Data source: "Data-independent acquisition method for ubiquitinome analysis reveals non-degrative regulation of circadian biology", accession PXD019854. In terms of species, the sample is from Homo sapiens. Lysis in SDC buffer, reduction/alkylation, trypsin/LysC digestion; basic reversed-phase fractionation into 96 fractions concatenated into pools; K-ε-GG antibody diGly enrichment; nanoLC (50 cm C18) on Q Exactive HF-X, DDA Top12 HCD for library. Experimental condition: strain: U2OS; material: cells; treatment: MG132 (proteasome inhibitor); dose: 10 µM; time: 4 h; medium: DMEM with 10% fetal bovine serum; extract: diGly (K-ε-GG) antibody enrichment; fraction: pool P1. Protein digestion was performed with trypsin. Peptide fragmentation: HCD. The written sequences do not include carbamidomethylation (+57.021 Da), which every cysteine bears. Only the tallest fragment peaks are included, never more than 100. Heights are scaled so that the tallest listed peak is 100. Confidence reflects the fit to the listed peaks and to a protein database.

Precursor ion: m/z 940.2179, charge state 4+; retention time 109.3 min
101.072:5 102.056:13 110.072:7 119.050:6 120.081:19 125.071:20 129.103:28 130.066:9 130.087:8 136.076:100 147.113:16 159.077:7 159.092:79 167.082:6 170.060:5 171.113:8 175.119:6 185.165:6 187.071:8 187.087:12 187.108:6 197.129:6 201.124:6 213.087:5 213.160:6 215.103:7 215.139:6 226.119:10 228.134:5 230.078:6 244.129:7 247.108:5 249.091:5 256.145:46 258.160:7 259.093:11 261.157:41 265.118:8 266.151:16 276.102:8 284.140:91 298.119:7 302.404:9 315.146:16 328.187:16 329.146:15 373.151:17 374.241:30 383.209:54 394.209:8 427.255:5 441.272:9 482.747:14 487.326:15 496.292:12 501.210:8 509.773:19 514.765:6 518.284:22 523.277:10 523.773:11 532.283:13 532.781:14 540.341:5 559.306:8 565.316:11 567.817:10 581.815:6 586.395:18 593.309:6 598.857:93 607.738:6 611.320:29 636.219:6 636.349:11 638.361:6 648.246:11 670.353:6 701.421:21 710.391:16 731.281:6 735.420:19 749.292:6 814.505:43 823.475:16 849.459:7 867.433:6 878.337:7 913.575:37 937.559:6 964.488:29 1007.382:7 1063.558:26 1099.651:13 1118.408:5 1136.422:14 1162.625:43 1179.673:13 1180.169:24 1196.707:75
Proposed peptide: DAWQM(+15.99)TEEEYTPPAGAK(+114.04)VNDVVPWVLDVILNK (99%)
Mods: oxidation on M5 and a diglycine remnant of ubiquitin on K17 | Molecular formula: C169H257N41O54S | Error: +2.1 ppm | Bonds covered: 19 of 31 | Organism: Homo sapiens | Observed mass: 3756.842 Da | Residues whose order the peaks leave open: D1-A2, Y10-T11, P12-V22
Identified fragments: 136.076: imm(Y); 598.857: y10^2; 284.140: internal-PW; 159.092: imm(W); 1196.707: y10; 383.209: internal-VPW; 256.145: internal-PW-CO; 814.505: y7; 261.157: y2; 913.575: y8; 374.241: y3; 611.320: internal-PWVLD; 129.103: y1-H2O; 1180.169: y21^2 isotope; 701.421: y6; 586.395: y5; 373.151: b3; 328.187: internal-VLD; 147.113: y1; 266.151: internal-PPA; 710.391: internal-PWVLDV; 315.146: internal-WQ; 329.146: internal-VND; 487.326: y4; 1136.422: b9; 102.056: imm(E); 1179.673: y21^2; 1099.651: y9; 496.292: internal-PWVL; 636.349: internal-PPAGAK(+114.04); 259.093: internal-EE; 648.246: b5; 226.119: internal-PAG; 441.272: internal-LDVI; 130.087: y1-NH3; 501.210: b4; 265.118: internal-YT; 187.071: b2; 276.102: internal-QM(+15.99); 394.209: internal-PPAGA; 159.077: a2; 878.337: b7; 1007.382: b8; 215.103: internal-DV; 244.129: y2-NH3; 749.292: b6; 230.078: internal-ND; 213.160: internal-VL; 187.108: internal-DV-CO; 185.165: internal-VL-CO; 731.281: b6-H2O; 638.361: internal-PAGAK(+114.04)V; 197.129: internal-VP; 1118.408: b9-H2O; 247.108: internal-YT-H2O; 249.091: internal-M(+15.99)T; 427.255: internal-VLDV; 101.072: imm(Q); 228.134: internal-LN